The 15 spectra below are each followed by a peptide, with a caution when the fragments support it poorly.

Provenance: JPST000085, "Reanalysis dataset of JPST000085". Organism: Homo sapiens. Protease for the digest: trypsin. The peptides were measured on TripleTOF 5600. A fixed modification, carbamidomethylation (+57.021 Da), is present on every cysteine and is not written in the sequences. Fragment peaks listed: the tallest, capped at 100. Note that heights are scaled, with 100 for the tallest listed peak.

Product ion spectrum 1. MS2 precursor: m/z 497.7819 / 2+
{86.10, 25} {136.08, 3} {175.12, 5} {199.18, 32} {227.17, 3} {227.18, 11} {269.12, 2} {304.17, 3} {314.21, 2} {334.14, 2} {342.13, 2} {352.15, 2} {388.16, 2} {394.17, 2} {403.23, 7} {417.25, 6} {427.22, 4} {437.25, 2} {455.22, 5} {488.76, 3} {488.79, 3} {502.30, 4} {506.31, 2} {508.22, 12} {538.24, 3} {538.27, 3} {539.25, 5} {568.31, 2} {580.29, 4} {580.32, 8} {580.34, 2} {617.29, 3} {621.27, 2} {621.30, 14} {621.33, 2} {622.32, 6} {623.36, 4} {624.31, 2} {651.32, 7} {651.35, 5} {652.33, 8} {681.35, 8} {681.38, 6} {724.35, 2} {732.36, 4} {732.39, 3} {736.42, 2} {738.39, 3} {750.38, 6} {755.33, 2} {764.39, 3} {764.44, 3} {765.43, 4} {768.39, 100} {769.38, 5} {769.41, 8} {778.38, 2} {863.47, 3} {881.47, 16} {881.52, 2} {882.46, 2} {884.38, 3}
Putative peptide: LLSTYLER
Match confidence: 0.99
Monoisotopic mass: 993.5495 Da
Mass error: -0.3 ppm
Bonds covered: 7 of 7
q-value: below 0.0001
Source protein: Nuclear pore complex protein Nup160 (NUP160, Q12769)
Location: 1291-1298
Fragment annotation:
immonium L/I	86.10
immonium Y	136.08
y(1)+	175.12
a(2)+	199.18
b(2)+	227.18
y(2)+	304.17
b(3)+	314.21
internal-STY	352.15
y(3)+	417.25
precursor-H2O++	488.79
y(4)+	580.32
y(5)+	681.35
y(6)-H2O+	750.38
y(6)+	768.39
y(7)-H2O+	863.47
y(7)+	881.47

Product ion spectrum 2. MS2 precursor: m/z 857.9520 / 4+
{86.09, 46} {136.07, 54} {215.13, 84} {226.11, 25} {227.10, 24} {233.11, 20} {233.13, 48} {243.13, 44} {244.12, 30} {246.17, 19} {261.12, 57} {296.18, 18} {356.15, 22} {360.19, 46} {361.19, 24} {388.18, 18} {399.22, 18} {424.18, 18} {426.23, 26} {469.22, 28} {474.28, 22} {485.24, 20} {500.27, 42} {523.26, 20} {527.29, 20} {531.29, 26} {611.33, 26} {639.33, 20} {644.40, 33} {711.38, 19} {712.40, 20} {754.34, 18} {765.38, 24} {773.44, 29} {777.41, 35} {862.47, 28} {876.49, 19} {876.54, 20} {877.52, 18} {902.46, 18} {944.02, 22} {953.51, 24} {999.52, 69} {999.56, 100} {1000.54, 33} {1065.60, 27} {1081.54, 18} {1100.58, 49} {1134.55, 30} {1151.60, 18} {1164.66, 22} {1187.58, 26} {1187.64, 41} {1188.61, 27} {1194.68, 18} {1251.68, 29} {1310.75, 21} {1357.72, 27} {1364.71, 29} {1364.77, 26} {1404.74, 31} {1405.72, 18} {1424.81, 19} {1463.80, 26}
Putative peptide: EIYPYVIQELRPTLNELGISTPEELGLDKV
Match confidence: 0.90
Monoisotopic mass: 3427.8127 Da
Mass error: -9.8 ppm
Bonds covered: 9 of 29
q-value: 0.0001
Source protein: Cytochrome c oxidase subunit 5A, mitochondrial (COX5A, P20674)
Location: 121-150
Fragment annotation:
immonium Y	136.07
b(2)+	243.13
internal-PEE	356.15
internal-PYV	360.19
b(3)-H2O+	388.18
internal-PTLN	426.23
b(4)-H2O+	485.24
y(9)++	500.27
internal-YPYV	523.26
y(6)+	644.40
b(6)+	765.38
y(7)+	773.44
y(10)+	1100.58
y(13)+	1357.72
b(11)+	1404.74
y(26)++	1463.80

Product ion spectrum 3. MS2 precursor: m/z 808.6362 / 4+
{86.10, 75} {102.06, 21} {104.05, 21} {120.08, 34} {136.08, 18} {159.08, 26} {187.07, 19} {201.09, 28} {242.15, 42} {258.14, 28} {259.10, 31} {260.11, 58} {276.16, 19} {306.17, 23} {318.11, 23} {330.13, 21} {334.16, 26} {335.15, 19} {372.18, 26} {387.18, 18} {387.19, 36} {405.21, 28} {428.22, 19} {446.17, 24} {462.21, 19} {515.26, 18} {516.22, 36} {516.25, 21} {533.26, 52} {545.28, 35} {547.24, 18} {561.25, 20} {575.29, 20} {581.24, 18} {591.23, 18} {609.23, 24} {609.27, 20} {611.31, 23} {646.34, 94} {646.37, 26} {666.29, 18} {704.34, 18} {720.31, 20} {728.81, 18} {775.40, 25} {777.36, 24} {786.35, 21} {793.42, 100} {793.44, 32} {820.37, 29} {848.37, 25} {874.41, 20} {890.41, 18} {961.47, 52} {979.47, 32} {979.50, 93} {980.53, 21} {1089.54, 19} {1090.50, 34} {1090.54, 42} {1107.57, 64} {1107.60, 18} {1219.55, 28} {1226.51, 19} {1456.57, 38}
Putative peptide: DAMQYASESKDTELAEELLQWFLQEEK
Match confidence: 0.90
Monoisotopic mass: 3230.4965 Da
Mass error: +5.9 ppm
Bonds covered: 13 of 26
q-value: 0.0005
Source protein: Clathrin heavy chain 1 (CLTC, Q00610)
Location: 1536-1562
Fragment annotation:
immonium L/I	86.10
immonium E	102.06
immonium M	104.05
immonium F	120.08
immonium Y	136.08
a(2)+	159.08
b(2)+	187.07
internal-AE	201.09
internal-LQ	242.15
y(2)-H2O+	258.14
internal-MQ	260.11
y(2)+	276.16
b(3)+	318.11
internal-AEE	330.13
internal-WF	334.16
internal-EEL	372.18
y(3)-H2O+	387.19
y(3)+	405.21
b(4)+	446.17
y(4)-NH3+	516.22
y(4)+	533.26
y(8)-H2O++	545.28
b(10)-H2O++	547.24
a(5)+	581.24
b(5)-H2O+	591.23
b(5)+	609.23
y(5)+	646.34
b(13)++	728.81
y(6)-H2O+	775.40
y(6)+	793.42
y(7)-H2O+	961.47
y(7)+	979.50
y(8)-H2O+	1089.54
y(8)-NH3+	1090.50
y(8)+	1107.57
b(11)+	1226.51
b(13)+	1456.57

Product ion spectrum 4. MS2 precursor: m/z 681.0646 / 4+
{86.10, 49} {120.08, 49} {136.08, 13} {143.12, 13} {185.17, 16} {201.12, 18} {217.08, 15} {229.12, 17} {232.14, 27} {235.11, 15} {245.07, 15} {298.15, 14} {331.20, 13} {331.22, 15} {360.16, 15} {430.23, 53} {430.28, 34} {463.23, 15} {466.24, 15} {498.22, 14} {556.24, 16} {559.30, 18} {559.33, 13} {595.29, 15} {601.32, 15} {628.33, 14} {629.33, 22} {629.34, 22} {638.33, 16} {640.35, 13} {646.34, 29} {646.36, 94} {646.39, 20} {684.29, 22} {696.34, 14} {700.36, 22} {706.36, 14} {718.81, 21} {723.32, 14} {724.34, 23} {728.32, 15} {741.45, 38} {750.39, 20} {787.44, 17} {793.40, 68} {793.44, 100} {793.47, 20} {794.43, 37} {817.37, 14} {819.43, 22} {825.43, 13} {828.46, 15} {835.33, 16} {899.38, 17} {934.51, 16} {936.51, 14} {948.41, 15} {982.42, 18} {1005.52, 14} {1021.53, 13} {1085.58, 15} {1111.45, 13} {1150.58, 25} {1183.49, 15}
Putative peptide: QPEKEEEEEAGESVEDIFSEVVGR
Match confidence: 0.90
Monoisotopic mass: 2720.2301 Da
Mass error: -0.3 ppm
Bonds covered: 8 of 23
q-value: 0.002
Source protein: ATP-dependent RNA helicase DDX54 (DDX54, Q8TDD1)
Location: 632-655
Fragment annotation:
immonium L/I	86.10
immonium F	120.08
y(2)+	232.14
b(5)-NH3++	298.15
y(3)+	331.20
y(4)+	430.28
b(4)-NH3+	466.24
b(9)-NH3++	556.24
y(5)+	559.33
b(5)-NH3+	595.29
y(6)-NH3+	629.33
y(6)+	646.36
b(12)-H2O++	684.29
b(6)-H2O+	723.32
y(7)+	793.44
b(16)-H2O++	899.38
b(8)-NH3+	982.42
y(9)+	1021.53
b(9)-NH3+	1111.45
y(10)+	1150.58

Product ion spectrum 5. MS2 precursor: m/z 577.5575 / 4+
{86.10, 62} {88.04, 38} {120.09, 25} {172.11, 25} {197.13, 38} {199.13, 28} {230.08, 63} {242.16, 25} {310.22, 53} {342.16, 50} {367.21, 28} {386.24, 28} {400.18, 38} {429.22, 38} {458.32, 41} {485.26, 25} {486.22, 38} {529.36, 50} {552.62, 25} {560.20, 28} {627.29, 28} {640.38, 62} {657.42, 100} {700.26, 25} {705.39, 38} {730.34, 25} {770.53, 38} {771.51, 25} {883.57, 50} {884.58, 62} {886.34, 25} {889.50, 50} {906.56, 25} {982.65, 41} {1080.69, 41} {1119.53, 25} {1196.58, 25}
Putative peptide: DNLGSDDPEGDIPVLLQAVLAR
Match confidence: 0.60
Fragment annotation:
immonium L/I	86.10
b(2)+	230.08
b(4)+	400.18
y(6)-NH3+	640.38
y(8)+	883.57
y(9)+	982.65

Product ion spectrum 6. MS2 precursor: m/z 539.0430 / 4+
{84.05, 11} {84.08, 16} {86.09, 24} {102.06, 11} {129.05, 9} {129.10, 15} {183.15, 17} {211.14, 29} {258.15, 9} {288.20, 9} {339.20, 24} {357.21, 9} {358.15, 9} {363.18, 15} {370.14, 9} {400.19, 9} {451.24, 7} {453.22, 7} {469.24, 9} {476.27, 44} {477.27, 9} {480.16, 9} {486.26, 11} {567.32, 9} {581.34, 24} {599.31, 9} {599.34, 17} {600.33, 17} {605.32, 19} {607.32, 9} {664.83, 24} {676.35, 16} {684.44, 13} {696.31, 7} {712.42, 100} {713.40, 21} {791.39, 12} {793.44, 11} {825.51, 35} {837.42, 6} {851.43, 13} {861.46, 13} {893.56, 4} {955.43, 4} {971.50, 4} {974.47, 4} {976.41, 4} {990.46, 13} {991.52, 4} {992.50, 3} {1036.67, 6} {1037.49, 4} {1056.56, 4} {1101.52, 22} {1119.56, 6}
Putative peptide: KLELDILPLQEANAELSEK
Match confidence: 0.90
Monoisotopic mass: 2152.1627 Da
Mass error: -9.2 ppm
Bonds covered: 7 of 18
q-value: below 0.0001
Source protein: Nucleoprotein TPR (TPR, P12270)
Location: 1299-1317
Fragment annotation:
immonium L/I	86.09
immonium E	102.06
y(1)-H2O+	129.10
internal-LP-CO	183.15
internal-LP	211.14
y(2)-H2O+	258.15
y(4)+	476.27
b(5)-H2O+	581.34
b(5)+	599.34
y(5)+	605.32
y(12)++	664.83
y(6)+	676.35
b(6)+	712.42
b(7)+	825.51
y(9)+	990.46
y(10)-NH3+	1101.52

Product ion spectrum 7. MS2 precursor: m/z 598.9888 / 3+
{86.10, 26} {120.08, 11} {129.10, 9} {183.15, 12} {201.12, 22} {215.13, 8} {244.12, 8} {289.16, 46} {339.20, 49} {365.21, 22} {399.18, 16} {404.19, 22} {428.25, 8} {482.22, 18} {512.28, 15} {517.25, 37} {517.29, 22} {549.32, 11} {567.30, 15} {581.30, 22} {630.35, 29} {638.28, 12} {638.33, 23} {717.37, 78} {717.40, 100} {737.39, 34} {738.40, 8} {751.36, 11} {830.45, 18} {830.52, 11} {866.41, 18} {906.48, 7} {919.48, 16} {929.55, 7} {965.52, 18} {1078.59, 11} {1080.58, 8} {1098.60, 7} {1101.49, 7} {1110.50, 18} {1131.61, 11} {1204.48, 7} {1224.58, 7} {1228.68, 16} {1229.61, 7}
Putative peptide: LDPIQPSDVLSLLDNR
Match confidence: 0.90
Monoisotopic mass: 1793.9523 Da
Mass error: -4.3 ppm
Bonds covered: 7 of 15
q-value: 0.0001
Source protein: Sulfhydryl oxidase 2 (QSOX2, Q6ZRP7)
Location: 191-206
Fragment annotation:
immonium L/I	86.10
y(2)+	289.16
internal-PIQ	339.20
y(3)+	404.19
y(5)+	630.35
y(6)+	717.40
b(8)+	866.41
y(8)+	929.55
b(10)+	1078.59
y(10)+	1131.61
y(11)+	1228.68

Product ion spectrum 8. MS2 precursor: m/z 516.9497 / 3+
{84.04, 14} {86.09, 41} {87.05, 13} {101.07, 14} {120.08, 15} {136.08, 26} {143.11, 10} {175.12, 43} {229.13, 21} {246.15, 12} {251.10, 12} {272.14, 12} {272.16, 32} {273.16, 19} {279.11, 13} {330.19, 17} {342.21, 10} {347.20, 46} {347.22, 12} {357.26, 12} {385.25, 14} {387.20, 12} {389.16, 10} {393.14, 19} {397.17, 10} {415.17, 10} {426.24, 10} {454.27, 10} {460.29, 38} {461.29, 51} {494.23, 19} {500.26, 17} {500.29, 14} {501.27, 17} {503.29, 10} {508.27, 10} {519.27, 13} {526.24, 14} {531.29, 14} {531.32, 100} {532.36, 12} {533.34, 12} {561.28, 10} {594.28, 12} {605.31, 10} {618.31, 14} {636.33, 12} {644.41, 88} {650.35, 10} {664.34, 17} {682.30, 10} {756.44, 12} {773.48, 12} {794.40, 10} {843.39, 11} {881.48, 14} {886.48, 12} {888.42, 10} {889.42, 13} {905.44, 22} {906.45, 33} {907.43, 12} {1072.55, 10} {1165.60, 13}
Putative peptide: TGLIDYNQLALTAR
Match confidence: 0.90
Monoisotopic mass: 1547.8308 Da
Mass error: -2.2 ppm
Bonds covered: 8 of 13
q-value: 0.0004
Source protein: Serine hydroxymethyltransferase, mitochondrial (SHMT2, P34897)
Location: 201-214
Fragment annotation:
immonium Q-NH3	84.04
immonium L/I	86.09
immonium Q	101.07
immonium Y	136.08
y(1)+	175.12
y(2)-NH3+	229.13
y(2)+	246.15
b(3)+	272.16
y(3)+	347.20
y(4)+	460.29
b(5)+	500.26
y(5)+	531.32
y(6)+	644.41
b(8)-NH3+	888.42
b(8)+	905.44
b(10)-NH3+	1072.55

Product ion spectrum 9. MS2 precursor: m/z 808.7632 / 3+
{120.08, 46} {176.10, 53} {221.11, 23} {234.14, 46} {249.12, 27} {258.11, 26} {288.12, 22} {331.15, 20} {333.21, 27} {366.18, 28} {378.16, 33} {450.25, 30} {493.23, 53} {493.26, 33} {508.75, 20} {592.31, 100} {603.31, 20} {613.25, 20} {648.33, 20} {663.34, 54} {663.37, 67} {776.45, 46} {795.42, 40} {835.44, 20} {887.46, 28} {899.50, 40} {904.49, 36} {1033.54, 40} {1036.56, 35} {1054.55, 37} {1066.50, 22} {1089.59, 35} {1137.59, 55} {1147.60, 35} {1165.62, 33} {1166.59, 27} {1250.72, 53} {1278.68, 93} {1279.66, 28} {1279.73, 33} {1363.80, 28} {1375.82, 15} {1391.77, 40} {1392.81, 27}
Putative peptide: FTFAATRPSSVLIEQLAVCVSK
Match confidence: 0.90
Monoisotopic mass: 2423.2883 Da
Mass error: -8.4 ppm
Bonds covered: 10 of 21
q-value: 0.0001
Source protein: Midasin (MDN1, Q9NU22)
Location: 648-669
Fragment annotation:
immonium F	120.08
y(2)+	234.14
b(2)+	249.12
internal-EQ	258.11
internal-AVC	331.15
y(3)+	333.21
y(4)+	493.23
y(9)-NH3++	508.75
y(5)+	592.31
y(7)+	776.45
b(7)+	795.42
y(8)-NH3+	887.46
y(8)+	904.49
y(9)+	1033.54
b(11)-H2O+	1147.60
b(12)+	1278.68
b(13)+	1391.77

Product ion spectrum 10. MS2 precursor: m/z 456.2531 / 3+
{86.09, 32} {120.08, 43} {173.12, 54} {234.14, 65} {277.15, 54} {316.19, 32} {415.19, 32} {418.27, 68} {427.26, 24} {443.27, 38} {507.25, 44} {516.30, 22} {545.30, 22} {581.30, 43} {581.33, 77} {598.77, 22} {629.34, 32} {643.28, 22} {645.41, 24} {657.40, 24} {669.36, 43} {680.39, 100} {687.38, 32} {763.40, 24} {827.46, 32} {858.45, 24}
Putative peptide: SLLEPFVYLASK
Match confidence: 0.90
Monoisotopic mass: 1365.7544 Da
Mass error: -12.4 ppm
Bonds covered: 4 of 11
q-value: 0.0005
Source protein: NF-kappa-B inhibitor-interacting Ras-like protein 2 (NKIRAS2, Q9NYR9)
Location: 156-167
Fragment annotation:
y(4)+	418.27
y(5)+	581.33
b(6)-H2O+	669.36
y(6)+	680.39
b(6)+	687.38
y(7)+	827.46

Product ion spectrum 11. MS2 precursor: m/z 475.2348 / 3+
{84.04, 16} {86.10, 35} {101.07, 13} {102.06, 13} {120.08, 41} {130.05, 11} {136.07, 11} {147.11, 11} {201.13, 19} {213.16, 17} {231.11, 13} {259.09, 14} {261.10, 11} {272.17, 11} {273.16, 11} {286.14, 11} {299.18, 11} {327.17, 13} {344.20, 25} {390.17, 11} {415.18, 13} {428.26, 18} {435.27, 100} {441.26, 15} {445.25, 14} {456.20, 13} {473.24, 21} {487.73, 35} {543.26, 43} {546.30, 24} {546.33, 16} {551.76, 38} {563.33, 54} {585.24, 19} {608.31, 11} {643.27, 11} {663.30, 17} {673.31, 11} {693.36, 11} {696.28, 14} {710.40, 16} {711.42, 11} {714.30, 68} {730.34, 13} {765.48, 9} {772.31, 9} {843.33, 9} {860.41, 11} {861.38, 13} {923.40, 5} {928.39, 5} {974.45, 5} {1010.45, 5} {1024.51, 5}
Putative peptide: APASEEEFQFLR
Match confidence: 0.90
Monoisotopic mass: 1422.6779 Da
Mass error: +3.2 ppm
Bonds covered: 5 of 11
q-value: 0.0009
Source protein: Protein PML (PML, P29590)
Location: 45-56
Fragment annotation:
immonium E-H2O	84.04
immonium L/I	86.10
immonium Q	101.07
immonium F	120.08
b(4)+	327.17
y(3)+	435.27
y(4)-NH3+	546.30
y(4)+	563.33
b(6)+	585.24
b(7)-H2O+	696.28
y(5)+	710.40
b(7)+	714.30
b(8)+	861.38

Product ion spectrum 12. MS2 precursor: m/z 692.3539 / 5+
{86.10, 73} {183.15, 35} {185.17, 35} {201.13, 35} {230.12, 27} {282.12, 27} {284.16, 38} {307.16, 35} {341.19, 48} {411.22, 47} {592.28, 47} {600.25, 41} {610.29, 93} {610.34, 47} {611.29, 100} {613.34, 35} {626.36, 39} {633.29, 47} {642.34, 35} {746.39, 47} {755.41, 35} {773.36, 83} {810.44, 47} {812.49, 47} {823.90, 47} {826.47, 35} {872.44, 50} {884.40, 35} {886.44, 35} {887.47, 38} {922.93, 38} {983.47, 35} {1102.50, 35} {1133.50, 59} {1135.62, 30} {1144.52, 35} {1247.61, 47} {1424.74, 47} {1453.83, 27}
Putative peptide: VTTAMELITPISAGDLLSPDSVLSCLYPGDHGK
Match confidence: 0.60
Fragment annotation:
immonium L/I	86.10
b(3)-H2O+	284.16
y(3)+	341.19
y(6)-H2O+	592.28
y(6)+	610.29
b(6)+	633.29
y(7)+	773.36
y(8)+	886.44
y(17)++	922.93
y(10)+	1133.50

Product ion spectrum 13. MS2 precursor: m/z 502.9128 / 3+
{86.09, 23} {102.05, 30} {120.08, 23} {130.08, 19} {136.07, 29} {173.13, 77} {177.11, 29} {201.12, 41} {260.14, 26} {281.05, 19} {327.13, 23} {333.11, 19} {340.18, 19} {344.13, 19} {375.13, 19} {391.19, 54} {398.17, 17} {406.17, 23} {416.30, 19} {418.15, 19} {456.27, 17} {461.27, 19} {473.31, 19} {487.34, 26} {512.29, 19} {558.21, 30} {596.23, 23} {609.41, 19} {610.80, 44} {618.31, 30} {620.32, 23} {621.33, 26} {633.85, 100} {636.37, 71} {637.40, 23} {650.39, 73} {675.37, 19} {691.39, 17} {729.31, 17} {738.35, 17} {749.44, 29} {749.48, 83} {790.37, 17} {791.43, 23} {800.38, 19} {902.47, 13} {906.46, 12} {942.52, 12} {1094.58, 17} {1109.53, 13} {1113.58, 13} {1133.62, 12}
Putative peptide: YYACEALYNIVK
Match confidence: 0.90
Monoisotopic mass: 1505.7225 Da
Mass error: -3.9 ppm
Bonds covered: 5 of 11
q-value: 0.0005
Source protein: Protein VAC14 homolog (VAC14, Q08AM6)
Location: 111-122
Fragment annotation:
immonium L/I	86.09
immonium E	102.05
immonium Y	136.07
b(2)+	327.13
b(3)+	398.17
y(4)-NH3+	456.27
y(4)+	473.31
y(5)+	636.37
y(6)+	749.44

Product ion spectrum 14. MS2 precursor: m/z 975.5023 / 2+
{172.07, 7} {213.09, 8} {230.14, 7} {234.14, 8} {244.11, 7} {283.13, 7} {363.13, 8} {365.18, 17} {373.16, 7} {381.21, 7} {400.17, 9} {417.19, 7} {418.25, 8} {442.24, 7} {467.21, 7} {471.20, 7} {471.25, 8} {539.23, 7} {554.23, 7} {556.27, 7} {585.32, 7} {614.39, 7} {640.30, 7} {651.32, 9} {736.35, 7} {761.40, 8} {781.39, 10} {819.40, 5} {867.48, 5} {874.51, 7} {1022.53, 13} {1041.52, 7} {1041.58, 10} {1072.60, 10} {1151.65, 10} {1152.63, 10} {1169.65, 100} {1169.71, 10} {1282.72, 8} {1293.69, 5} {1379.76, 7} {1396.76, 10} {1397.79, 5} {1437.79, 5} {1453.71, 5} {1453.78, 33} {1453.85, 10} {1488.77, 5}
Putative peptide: YFWGNLPGMNRPVIASK
Match confidence: 0.90
Monoisotopic mass: 1948.9982 Da
Mass error: -4.2 ppm
Bonds covered: 7 of 16
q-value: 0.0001
Source protein: DNA (cytosine-5)-methyltransferase 3B (DNMT3B, Q9UBC3)
Location: 734-750
Fragment annotation:
internal-GN	172.07
y(2)+	234.14
internal-WG	244.11
b(4)+	554.23
y(11)++	585.32
y(6)+	614.39
y(10)+	1072.60
y(11)-H2O+	1151.65
y(11)-NH3+	1152.63
y(11)+	1169.65
y(12)+	1282.72
y(13)-NH3+	1379.76
y(13)+	1396.76
y(14)+	1453.78

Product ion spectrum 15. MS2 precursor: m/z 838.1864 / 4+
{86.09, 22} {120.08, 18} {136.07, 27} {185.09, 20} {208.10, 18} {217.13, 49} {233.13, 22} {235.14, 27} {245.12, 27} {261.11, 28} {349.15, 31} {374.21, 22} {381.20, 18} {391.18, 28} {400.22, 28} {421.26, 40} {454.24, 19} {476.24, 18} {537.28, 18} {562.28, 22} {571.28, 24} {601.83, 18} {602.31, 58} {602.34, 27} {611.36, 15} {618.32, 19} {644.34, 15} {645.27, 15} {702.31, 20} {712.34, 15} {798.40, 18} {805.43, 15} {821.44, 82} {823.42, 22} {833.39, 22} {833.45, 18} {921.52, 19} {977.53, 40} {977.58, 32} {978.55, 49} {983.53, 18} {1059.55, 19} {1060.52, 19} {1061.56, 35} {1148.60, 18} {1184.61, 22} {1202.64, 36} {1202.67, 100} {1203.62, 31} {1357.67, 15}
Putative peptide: MLSQPYLLDPSITLGQYVQPQGVSVVDFVR
Match confidence: 0.60
Fragment annotation:
immonium L/I	86.09
immonium F	120.08
immonium Y	136.07
a(2)+	217.13
y(3)+	421.26
y(11)++	601.83
y(5)-NH3+	618.32
b(6)-H2O+	702.31
y(29)++++	805.43
y(7)+	821.44
y(9)+	977.53
y(11)-H2O+	1184.61
y(11)+	1202.64